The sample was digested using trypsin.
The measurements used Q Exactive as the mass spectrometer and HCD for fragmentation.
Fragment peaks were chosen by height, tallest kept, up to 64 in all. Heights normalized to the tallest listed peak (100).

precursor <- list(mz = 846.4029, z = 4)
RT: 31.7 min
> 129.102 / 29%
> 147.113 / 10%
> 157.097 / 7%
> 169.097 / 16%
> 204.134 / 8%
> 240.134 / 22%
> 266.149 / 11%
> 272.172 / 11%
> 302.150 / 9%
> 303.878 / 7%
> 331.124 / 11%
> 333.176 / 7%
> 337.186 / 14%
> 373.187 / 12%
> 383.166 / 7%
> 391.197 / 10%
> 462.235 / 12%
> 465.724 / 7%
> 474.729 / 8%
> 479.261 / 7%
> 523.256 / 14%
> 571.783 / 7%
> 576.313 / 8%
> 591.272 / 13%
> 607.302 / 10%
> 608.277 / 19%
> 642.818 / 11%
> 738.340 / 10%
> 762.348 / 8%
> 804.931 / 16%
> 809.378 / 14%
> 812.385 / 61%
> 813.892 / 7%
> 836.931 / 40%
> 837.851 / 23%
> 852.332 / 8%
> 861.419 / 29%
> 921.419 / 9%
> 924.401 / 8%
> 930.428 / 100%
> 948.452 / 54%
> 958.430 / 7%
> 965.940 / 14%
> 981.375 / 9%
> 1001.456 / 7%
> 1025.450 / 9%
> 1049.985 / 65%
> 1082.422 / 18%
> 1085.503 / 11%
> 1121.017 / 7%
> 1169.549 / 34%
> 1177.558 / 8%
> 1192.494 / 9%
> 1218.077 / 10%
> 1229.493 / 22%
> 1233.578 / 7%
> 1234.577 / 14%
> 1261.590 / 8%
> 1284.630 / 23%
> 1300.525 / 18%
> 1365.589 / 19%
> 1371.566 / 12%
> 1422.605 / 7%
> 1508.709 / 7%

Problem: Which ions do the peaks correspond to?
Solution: y1 147.113, y2 204.134, y3 333.176, y6 591.272, y7 738.340, y8 809.378, y9 924.401, y10 1025.450, y14 1365.589, y19++ 930.428, y20++ 965.940, y21++ 1001.456, y22++ 1049.985, y23++ 1085.503, y24++ 1121.017, y25++ 1169.549, y26++ 1218.077, y26+++ 812.385, y27++ 1261.590, b4 383.166, b6 608.277, b8 762.348, b9 861.419, b10 948.452, b10++ 474.729, b11++ 523.256, b12++ 571.783, b13++ 607.302, b14 1284.630, b14++ 642.818, y1-H2O 129.102, y19-H2O++ 921.419, b10-H2O++ 465.724, internal-GV 157.097, internal-PA 169.097, internal-PAA 240.134, internal-PPA 266.149, internal-NSE 331.124, internal-PPAA 337.186, internal-PQPGV 479.261

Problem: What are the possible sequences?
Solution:
* GSTHPQPGVSPPAAPAAPGPKDGPGETDAFGNSEGK [99%]

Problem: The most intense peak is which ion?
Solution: Identity of m/z 930.428: y19++ - the last 19 residues (PGPKDGPGETDAFGNSEGK), charge 2+.